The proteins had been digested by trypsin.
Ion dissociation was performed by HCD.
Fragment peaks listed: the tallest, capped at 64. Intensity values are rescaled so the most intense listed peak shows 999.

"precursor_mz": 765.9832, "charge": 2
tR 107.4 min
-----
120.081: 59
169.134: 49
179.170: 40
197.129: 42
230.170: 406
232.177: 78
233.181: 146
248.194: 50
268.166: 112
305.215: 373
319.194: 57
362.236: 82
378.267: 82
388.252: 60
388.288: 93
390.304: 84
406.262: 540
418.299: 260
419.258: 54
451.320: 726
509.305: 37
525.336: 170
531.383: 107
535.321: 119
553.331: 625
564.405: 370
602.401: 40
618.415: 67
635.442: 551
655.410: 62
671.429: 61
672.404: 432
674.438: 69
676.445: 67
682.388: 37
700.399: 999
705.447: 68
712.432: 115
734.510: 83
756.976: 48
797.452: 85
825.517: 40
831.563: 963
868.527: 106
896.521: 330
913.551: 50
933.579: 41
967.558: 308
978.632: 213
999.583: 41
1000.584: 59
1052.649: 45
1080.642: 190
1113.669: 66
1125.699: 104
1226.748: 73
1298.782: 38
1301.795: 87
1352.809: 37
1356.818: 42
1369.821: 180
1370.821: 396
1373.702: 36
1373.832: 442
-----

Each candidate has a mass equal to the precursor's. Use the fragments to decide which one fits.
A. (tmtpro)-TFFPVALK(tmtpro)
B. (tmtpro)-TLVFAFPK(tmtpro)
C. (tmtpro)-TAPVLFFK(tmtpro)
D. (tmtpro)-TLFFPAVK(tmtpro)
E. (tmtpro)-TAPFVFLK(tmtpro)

Answer: A

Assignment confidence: 99%
Explained peaks:
451.32,y1
564.41,y2
635.44,y3
734.51,y4
831.56,y5
978.63,y6
1125.70,y7
406.26,b1
553.33,b2
700.40,b3
797.45,b4
896.52,b5
967.56,b6
1080.64,b7
618.42,y3-NH3
535.32,b2-H2O
682.39,b3-H2O
378.27,a1
525.34,a2
672.40,a3
868.53,a5
1052.65,a7
756.98,parent-H2O 2+
169.13,internal-PV-CO
197.13,internal-PV
268.17,internal-PVA
120.08,imm. F
305.22,whole tag